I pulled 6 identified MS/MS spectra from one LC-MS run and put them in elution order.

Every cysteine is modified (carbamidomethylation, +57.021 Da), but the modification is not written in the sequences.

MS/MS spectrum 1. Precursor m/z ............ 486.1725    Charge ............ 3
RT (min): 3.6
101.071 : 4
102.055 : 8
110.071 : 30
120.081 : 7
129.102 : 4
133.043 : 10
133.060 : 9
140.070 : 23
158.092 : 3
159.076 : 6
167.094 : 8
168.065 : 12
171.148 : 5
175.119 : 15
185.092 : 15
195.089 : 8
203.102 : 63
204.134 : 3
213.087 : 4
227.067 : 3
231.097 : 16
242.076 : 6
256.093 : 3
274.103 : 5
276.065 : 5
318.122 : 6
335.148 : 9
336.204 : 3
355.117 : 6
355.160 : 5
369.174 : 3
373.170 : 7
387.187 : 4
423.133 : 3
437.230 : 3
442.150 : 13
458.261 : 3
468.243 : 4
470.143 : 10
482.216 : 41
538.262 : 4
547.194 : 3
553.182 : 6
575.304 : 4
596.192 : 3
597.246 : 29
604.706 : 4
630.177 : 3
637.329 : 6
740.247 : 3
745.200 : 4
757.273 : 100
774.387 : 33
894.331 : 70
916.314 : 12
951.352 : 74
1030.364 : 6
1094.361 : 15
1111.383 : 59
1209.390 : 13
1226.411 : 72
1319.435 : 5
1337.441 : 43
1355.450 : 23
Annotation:
175.119: y1
335.148: y2
482.216: y3
597.246: y4
757.273: y5
894.331: y6
951.352: y7
1111.383: y8
1226.411: y9
1355.450: y10
231.097: b2
158.092: y1-NH3
318.122: y2-NH3
740.247: y5-NH3
1094.361: y8-NH3
547.194: y8-H2O 2+
1209.390: y9-NH3
604.706: y9-H2O 2+
1337.441: y10-H2O
213.087: b2-H2O
203.102: a2
167.094: GH-CO internal
195.089: GH internal
276.065: DC internal
355.117: CGH internal
423.133: CDF internal
470.143: DCGH internal
102.055: imm. E
110.071: imm. H
120.081: imm. F
133.043: imm. C(cam)
Peptide: TEDCGHCDFCR (very high, 99%)
Modified residues: only the fixed ones
Formula: C55H81N19O22S3
Precursor error: -0.6 ppm
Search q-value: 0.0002
Order not fixed by the main ion series: none

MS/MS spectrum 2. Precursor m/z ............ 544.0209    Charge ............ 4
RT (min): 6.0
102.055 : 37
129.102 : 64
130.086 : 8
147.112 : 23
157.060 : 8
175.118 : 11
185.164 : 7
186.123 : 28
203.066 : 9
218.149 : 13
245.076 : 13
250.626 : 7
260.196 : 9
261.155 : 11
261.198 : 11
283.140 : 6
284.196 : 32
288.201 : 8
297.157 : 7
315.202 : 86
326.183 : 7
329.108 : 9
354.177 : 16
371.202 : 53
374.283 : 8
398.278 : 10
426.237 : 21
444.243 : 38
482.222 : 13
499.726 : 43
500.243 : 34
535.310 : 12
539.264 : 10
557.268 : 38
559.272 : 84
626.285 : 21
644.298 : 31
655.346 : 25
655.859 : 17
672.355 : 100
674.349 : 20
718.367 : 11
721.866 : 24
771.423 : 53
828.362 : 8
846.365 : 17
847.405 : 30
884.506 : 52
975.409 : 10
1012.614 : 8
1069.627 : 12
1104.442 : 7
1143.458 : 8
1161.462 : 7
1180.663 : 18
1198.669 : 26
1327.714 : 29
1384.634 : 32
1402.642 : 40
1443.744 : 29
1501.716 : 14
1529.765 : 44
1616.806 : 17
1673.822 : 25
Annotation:
147.112: y1
218.149: y2
315.202: y3
444.243: y4
559.272: y5
672.355: y6
771.423: y7
884.506: y8
1012.614: y9
1069.627: y10
535.310: y10 2+
1198.669: y11
1327.714: y12
721.866: y13 2+
1529.765: y14
1616.806: y15
1673.822: y16
186.123: b2
371.202: b4
500.243: b5
250.626: b5 2+
557.268: b6
644.298: b7
846.365: b9
975.409: b10
1104.442: b11
1161.462: b12
1402.642: b14
1501.716: b15
129.102: y1-H2O
130.086: y1-NH3
426.237: y4-H2O
1180.663: y11-H2O
655.346: y12-H2O 2+
283.140: b3-NH3
354.177: b4-NH3
539.264: b6-H2O
626.285: b7-H2O
828.362: b9-H2O
1143.458: b12-H2O
1384.634: b14-H2O
203.066: SD internal
245.076: DE internal
398.278: GKLV internal
102.055: imm. E
Peptide: KGNAEGSSDEEGKLVIDEPAK (very high, 99%)
Modified residues: none
Formula: C90H149N25O37
Precursor error: -0.1 ppm
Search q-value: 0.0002
Order not fixed by the main ion series: K1-G2, N3-A4

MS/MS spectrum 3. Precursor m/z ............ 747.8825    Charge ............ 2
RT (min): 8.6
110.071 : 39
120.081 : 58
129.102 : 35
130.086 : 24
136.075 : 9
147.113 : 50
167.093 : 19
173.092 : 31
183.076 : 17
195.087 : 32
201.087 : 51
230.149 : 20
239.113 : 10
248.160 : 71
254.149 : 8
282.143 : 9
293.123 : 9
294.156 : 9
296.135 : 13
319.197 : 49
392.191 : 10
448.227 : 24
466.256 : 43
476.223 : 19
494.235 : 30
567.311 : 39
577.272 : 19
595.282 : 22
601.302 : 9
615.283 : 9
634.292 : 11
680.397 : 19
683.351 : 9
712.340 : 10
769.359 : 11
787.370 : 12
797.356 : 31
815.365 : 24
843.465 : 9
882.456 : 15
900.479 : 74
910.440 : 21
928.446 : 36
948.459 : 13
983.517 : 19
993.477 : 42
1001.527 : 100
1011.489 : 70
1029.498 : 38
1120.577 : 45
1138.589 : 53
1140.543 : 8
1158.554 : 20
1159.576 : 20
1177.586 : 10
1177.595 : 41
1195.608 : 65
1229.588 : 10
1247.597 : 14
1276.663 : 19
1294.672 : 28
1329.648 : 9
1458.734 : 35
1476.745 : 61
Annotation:
147.113: y1
248.160: y2
319.197: y3
567.311: y5
680.397: y6
843.465: y7
900.479: y8
1001.527: y9
1138.589: y10
1195.608: y11
1294.672: y12
201.087: b2
494.235: b5
595.282: b6
815.365: b8
928.446: b9
1029.498: b10
1247.597: b12
129.102: y1-H2O
130.086: y1-NH3
230.149: y2-H2O
983.517: y9-H2O
1120.577: y10-H2O
1177.595: y11-H2O
1276.663: y12-H2O
183.076: b2-H2O
282.143: b3-H2O
476.223: b5-H2O
577.272: b6-H2O
634.292: b7-H2O
797.356: b8-H2O
910.440: b9-H2O
1011.489: b10-H2O
1158.554: b11-H2O
1229.588: b12-H2O
173.092: a2
787.370: a8
167.093: GH-CO internal
195.087: GH internal
239.113: HT internal
294.156: VGH internal
296.135: GHT internal
110.071: imm. H
120.081: imm. F
136.075: imm. Y
Peptide: EAVGHTGYLTFATK (very high, 99%)
Modified residues: none
Formula: C68H103N17O21
Precursor error: -0.7 ppm
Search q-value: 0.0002
Order not fixed by the main ion series: E1-A2

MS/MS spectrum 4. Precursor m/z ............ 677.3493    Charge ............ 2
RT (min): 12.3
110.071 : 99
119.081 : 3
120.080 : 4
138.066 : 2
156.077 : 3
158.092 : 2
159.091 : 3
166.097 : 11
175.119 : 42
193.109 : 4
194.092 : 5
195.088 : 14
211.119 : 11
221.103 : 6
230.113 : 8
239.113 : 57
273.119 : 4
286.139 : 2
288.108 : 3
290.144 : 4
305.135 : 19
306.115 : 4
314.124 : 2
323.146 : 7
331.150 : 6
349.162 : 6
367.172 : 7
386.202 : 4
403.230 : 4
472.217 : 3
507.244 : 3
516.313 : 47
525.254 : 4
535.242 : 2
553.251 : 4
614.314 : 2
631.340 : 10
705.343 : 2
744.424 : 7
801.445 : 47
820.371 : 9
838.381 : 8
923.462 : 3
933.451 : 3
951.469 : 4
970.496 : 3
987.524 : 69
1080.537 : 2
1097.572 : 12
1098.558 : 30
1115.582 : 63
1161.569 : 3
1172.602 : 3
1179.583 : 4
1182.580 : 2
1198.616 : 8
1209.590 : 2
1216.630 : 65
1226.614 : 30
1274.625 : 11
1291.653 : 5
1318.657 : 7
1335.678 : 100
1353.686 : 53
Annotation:
175.119: y1
290.144: y2
403.230: y3
516.313: y4
631.340: y5
744.424: y6
801.445: y7
987.524: y8
1115.582: y9
1216.630: y10
239.113: b2
367.172: b3
553.251: b4
838.381: b7
951.469: b8
1179.583: b10
158.092: y1-NH3
273.119: y2-NH3
386.202: y3-NH3
614.314: y5-NH3
970.496: y8-NH3
1097.572: y9-H2O
1098.558: y9-NH3
1198.616: y10-H2O
221.103: b2-H2O
349.162: b3-H2O
535.242: b4-H2O
705.343: b6-H2O
820.371: b7-H2O
933.451: b8-H2O
1161.569: b10-H2O
211.119: a2
525.254: a4
1353.686: parent
230.113: TQ internal
286.139: GLD internal
472.217: WGLD internal
110.071: imm. H
159.091: imm. W
Peptide: HTQWGLDLLDR (very high, 99%)
Modified residues: none
Formula: C60H92N18O18
Precursor error: +0.3 ppm
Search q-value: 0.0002
Order not fixed by the main ion series: none

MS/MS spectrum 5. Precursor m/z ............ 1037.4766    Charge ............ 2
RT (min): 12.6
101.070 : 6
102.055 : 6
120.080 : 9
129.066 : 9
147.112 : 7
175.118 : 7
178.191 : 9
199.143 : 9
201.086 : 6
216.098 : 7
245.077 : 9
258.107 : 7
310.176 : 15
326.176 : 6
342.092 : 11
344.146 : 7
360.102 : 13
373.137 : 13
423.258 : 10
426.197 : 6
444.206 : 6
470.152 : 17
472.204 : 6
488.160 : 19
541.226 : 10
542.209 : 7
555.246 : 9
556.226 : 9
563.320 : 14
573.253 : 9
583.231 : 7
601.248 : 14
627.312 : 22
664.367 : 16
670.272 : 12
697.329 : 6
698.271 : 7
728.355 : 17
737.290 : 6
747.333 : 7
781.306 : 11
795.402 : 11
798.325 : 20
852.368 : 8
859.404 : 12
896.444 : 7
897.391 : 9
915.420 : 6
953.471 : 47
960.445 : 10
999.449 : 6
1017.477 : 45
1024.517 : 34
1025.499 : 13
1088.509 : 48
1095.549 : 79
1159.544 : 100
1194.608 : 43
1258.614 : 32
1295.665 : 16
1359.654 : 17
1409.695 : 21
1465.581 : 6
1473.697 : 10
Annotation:
147.112: y1
310.176: y2
423.258: y3
627.312: y5
728.355: y6
859.404: y7
960.445: y8
1017.477: y9
1088.509: y10
1159.544: y11
1258.614: y12
1359.654: y13
1473.697: y14
129.066: b2
258.107: b3
373.137: b4
488.160: b5
601.248: b6
915.420: b9
563.320: y5-CH4SO
664.367: y6-CH4SO
795.402: y7-CH4SO
953.471: y9-CH4SO
999.449: y9-H2O
1095.549: y11-CH4SO
1194.608: y12-CH4SO
1295.665: y13-CH4SO
1409.695: y14-CH4SO
470.152: b5-H2O
583.231: b6-H2O
698.271: b7-NH3
798.325: b8-H2O
897.391: b9-H2O
101.070: a2
573.253: a6
201.086: AE internal
216.098: NT internal
245.077: ED internal
342.092: EDD-H2O internal
344.146: DDL internal
360.102: EDD internal
444.206: DLNT internal
102.055: imm. E
Peptide: GAEDDLNTVAAGTMTGM[Oxidation]LYK (very high, 99%)
Modified residues: oxidation on M17
Formula: C86H140N22O33S2
Precursor error: -0.4 ppm
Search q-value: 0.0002
Order not fixed by the main ion series: G1-A2, G16-M17

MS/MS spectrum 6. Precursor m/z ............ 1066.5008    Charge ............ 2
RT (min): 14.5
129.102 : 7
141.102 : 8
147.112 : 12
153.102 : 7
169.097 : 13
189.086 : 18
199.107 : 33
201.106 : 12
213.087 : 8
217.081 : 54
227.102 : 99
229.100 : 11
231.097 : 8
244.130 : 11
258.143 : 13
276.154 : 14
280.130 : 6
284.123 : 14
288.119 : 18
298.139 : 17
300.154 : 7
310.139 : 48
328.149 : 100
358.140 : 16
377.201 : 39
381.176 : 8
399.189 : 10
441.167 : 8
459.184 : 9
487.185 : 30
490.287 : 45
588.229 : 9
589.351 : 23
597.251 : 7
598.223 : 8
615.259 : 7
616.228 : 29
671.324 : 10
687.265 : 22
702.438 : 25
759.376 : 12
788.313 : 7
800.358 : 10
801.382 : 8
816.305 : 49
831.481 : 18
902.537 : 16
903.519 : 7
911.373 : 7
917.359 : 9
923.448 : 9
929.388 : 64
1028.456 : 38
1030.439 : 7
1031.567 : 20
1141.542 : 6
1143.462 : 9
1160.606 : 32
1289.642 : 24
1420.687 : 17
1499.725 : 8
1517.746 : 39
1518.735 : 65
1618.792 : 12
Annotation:
147.112: y1
276.154: y2
377.201: y3
490.287: y4
589.351: y5
702.438: y6
831.481: y7
1031.567: y9
1160.606: y10
1289.642: y11
1420.687: y12
1517.746: y13
759.376: y13 2+
1618.792: y14
217.081: b2
288.119: b3
615.259: b6
129.102: y1-H2O
258.143: y2-H2O
1499.725: y13-H2O
801.382: y14-NH3 2+
597.251: b6-H2O
189.086: a2
280.130: EAP-H2O internal
298.139: EAP internal
310.139: PET-H2O internal
328.149: PET internal
358.140: PME internal
399.189: APET internal
487.185: PMEE internal
616.228: PMEEE internal
687.265: PMEEEA internal
Peptide: SEAPETPMEEEAELVLTEK (very high, 99%)
Modified residues: none
Formula: C90H146N20O37S
Precursor error: -0.4 ppm
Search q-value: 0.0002
Order not fixed by the main ion series: S1-E2, P4-E5, E11-A12

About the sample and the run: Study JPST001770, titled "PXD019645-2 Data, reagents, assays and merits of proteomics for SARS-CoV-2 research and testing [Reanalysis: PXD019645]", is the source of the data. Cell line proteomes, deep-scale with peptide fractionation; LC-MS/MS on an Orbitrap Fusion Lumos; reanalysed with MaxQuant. For digestion, trypsin was used. The experiment used Orbitrap Fusion Lumos as its mass spectrometer.